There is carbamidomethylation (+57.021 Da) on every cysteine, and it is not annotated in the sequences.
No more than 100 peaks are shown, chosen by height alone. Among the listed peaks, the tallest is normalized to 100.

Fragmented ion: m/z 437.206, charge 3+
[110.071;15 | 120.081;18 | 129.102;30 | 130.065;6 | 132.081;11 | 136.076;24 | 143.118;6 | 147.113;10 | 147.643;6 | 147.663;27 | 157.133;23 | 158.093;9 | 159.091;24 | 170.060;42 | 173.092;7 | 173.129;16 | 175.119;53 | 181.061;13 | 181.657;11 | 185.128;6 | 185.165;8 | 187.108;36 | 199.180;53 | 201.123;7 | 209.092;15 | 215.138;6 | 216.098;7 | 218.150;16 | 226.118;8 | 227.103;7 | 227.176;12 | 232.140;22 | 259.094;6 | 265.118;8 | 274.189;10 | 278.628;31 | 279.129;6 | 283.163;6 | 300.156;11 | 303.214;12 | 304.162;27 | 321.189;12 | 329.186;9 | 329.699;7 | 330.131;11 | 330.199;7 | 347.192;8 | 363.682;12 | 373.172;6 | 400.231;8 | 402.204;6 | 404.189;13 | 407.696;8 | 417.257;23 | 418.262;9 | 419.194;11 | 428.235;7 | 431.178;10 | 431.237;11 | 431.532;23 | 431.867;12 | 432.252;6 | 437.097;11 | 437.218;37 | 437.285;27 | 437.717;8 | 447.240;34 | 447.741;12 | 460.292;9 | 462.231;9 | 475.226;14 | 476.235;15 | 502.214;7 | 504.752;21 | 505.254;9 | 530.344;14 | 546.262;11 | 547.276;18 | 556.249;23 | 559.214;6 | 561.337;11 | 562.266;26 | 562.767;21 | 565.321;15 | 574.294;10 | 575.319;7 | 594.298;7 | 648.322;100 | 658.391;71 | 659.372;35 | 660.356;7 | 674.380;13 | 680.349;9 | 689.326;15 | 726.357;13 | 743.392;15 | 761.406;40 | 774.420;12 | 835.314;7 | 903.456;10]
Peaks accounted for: {"175.119": "y(1) +R", "274.189": "y(2) +V", "565.321": "y(5) +GPH", "283.163": "y(5)++", "680.349": "y(6) +D", "447.240": "y(8)++ +GR", "504.752": "y(9)++ +D", "562.266": "y(10)++ +D", "158.093": "y(1)-NH3", "431.532": "precursor-NH3+++", "110.071": "immonium H", "159.091": "immonium W", "431.867": "precursor-NH3+++ M+1", "447.741": "y(8)++ M+1", "505.254": "y(9)++ M+1", "562.767": "y(10)++ M+1"}
Candidate peptides:
1. WDDGRDGPHVR, 99%
Modified residues: none
Calculated mass: 1308.5959 Da
Share of listed intensity explained: 18%
Backbone bonds with an ion: 7 of 10
Source protein: O-phosphoserine sulfhydrylase (cysM, P9WP53)
Location: 26-36
Protein's organism: Mycobacterium tuberculosis
Order not fixed by the main ion series: G4-R5, G7-H9
Probably mixed in: ILTAEEAK/2 at m/z 437.75, with y(1) 147.113, y(2) 218.150, b(2) 227.176, y(3) 347.192, y(4) 476.235, y(5) 547.276, y(6) 648.322, y(7) 761.406

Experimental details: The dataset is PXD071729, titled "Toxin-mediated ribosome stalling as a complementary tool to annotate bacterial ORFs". Organism: Mycobacterium tuberculosis H37Rv. Protease: trypsin. These spectra were measured on Orbitrap Eclipse.